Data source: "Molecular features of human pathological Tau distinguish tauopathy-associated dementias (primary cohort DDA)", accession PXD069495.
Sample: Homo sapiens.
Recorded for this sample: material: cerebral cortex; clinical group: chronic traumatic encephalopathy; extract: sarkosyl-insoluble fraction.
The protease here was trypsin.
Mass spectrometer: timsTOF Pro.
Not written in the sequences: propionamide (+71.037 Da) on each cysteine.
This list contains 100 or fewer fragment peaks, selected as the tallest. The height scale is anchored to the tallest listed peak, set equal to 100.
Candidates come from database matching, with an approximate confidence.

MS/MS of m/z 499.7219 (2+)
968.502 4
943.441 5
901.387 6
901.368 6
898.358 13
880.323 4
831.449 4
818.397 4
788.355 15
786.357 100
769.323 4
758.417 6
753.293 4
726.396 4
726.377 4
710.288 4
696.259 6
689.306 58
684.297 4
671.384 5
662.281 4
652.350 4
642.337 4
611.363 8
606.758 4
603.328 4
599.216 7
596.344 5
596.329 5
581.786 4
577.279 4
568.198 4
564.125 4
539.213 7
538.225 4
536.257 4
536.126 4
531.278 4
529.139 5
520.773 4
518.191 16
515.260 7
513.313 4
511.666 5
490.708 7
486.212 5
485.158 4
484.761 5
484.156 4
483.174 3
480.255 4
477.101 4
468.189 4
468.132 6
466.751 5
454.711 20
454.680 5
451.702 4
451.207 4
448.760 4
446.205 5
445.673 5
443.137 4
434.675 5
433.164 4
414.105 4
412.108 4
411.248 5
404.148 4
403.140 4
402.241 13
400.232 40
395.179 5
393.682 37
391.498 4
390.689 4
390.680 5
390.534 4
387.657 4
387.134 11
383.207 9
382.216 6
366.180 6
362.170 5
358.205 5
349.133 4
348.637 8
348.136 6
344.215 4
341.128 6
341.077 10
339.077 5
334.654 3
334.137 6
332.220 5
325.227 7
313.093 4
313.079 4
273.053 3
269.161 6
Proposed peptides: {"PDPCDPQR": "high, 99%"}
Molecular formula: C40H63N13O15S; Calculated monoisotopic mass: 997.4287 Da; Error: +0.5 ppm; Explained intensity: 37%; Cleavages seen: 5 of 7; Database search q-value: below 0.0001; Protein match: PRA1 family protein 2 (PRAF2, O60831); Position in protein: 25-32; Taxon: Homo sapiens; Measured neutral mass: 997.429 Da; Residues whose order the peaks leave open: P6-R8
Labelled peaks:
786.357 → y6+
689.306 → y5+
400.232 → y3+
393.682 → y6++
387.134 → int. DPC
383.207 → y3-NH3+
599.216 → b5+
515.260 → y4+
901.387 → y7+